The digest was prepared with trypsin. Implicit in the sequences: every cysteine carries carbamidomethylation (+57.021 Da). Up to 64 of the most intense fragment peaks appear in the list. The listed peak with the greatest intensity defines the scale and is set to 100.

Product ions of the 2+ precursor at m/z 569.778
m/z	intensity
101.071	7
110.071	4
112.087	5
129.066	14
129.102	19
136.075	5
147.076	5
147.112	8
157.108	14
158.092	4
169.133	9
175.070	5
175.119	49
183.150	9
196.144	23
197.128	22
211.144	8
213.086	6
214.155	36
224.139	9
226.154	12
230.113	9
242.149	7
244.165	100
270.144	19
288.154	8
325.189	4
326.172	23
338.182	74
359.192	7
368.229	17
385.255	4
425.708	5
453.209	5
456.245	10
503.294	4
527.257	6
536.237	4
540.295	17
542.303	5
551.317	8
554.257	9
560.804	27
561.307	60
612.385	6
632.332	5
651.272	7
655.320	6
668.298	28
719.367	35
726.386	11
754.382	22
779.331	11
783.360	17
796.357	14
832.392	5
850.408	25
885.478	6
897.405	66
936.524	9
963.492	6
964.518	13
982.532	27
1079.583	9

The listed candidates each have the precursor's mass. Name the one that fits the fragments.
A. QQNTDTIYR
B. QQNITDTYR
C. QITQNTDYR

Answer: C
Matches (b and y ions) = 2 for A, 3 for B and 8 for C.

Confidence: firm, 99%
Interpreted peaks: 175.12 = y(1), 338.18 = y(2), 453.21 = y(3), 554.26 = y(4), 668.30 = y(5), 796.36 = y(6), 897.41 = y(7), 242.15 = b(2), 157.11 = y(1)-H2O, 158.09 = y(1)-NH3, 651.27 = y(5)-NH3, 779.33 = y(6)-NH3, 224.14 = b(2)-H2O, 325.19 = b(3)-H2O, 326.17 = b(3)-NH3, 783.36 = b(7)-H2O, 101.07 = a(1), 214.16 = a(2), 112.09 = imm(R-NH3), 136.08 = imm(Y)
Probable second peptide in the scan: RPSGEQVPIR, 2+, precursor 569.82. Ions: 385.26 = y(3), 527.26 = b(5), 612.39 = y(5), 655.32 = b(6), 754.38 = b(7), 885.48 = y(8), 964.52 = b(9), 982.53 = y(9)